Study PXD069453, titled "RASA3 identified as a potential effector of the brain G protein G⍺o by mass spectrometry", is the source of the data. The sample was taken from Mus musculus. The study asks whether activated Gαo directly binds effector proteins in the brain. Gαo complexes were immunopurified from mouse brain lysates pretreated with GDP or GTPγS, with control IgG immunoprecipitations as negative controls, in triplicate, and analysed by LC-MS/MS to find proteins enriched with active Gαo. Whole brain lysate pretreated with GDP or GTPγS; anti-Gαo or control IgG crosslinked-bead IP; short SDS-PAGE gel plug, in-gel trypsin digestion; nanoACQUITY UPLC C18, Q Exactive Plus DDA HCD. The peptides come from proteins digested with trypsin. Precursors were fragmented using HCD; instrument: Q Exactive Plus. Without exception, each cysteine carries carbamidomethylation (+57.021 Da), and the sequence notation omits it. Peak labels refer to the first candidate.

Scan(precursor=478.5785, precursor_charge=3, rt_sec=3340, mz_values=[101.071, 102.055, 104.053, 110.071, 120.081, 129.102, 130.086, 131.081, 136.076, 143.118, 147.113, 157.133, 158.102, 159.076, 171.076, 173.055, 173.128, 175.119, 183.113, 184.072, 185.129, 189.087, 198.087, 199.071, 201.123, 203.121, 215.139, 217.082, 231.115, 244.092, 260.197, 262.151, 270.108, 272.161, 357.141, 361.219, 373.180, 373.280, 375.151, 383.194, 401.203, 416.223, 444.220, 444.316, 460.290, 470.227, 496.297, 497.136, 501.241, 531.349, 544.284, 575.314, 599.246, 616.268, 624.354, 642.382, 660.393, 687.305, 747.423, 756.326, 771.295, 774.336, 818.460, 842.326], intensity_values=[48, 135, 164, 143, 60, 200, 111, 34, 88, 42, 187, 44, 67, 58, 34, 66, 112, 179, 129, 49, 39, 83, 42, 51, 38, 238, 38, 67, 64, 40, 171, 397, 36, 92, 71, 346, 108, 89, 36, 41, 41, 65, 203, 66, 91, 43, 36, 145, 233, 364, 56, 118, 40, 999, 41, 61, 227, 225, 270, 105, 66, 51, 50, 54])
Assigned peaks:
  102.055 imm. E
  129.102 y1-H2O+
  130.086 y1-NH3+
  131.081 internal AS-CO
  147.113 y1+
  157.133 internal AL-CO
  159.076 internal AS
  173.055 internal GD
  185.129 internal AL
  189.087 internal DT-CO
  199.071 internal DT-H2O
  217.082 internal DT
  244.092 internal AGD
  260.197 y2+
  272.161 internal SAL
  373.180 b3+
  373.280 y3+
  375.151 internal ASES
  401.203 internal ESAL
  416.223 a4+
  444.220 b4+
  444.316 y4+
  501.241 b5+
  531.349 y5+
  599.246 b6-NH3+
  616.268 b6+
  642.382 y6-H2O+
  660.393 y6+
  687.305 b7+
  747.423 y7+
  756.326 b8-H2O+
  774.336 b8+
  818.460 y8+
Proposed peptide: RDTAGDASESALLK - 99%
PTMs: none | Theoretical neutral mass: 1432.7158 Da | Cleavages seen: 11 of 13 | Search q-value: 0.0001 | Protein: Sodium/potassium-transporting ATPase subunit alpha-2 (Atp1a2, Q6PIE5) | Taxon: Mus musculus | Precursor neutral mass: 1432.714 Da | Order not fixed by the main ion series: R1-T3